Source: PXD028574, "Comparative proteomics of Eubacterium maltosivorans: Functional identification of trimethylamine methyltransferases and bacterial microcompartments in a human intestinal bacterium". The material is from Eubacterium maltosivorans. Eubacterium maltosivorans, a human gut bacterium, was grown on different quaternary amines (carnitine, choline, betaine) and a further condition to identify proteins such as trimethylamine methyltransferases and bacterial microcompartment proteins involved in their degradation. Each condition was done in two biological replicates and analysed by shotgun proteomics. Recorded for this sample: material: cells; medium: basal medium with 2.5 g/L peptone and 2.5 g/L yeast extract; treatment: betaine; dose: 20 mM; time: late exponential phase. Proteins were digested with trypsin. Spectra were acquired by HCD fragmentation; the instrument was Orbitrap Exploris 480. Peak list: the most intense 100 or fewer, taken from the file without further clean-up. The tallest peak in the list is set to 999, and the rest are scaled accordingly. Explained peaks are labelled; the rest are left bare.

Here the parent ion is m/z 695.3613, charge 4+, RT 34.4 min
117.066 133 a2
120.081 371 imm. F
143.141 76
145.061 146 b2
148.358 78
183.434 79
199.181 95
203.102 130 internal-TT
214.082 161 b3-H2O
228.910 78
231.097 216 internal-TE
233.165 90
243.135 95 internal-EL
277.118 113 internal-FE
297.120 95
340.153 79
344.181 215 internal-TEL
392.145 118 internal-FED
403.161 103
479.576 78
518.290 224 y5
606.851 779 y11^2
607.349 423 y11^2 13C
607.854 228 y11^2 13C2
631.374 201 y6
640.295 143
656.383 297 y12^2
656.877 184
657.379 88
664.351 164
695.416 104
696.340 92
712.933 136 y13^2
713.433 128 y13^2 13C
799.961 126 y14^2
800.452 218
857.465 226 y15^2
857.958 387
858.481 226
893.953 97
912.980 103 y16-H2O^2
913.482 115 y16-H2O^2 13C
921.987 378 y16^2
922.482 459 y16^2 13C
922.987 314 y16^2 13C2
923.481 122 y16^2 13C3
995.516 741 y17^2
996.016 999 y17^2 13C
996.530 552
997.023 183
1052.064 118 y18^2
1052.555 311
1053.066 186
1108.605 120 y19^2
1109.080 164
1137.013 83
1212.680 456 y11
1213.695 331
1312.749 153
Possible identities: {"GSSTTELIFEDC[Propionamide]IVPKENLLGKEGK": "high"}
Modified residues: propionamide on C12
Error: +0.1 ppm
Share of listed intensity explained: 65%
Bonds covered: 12 of 24
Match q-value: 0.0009
Species: Eubacterium maltosivorans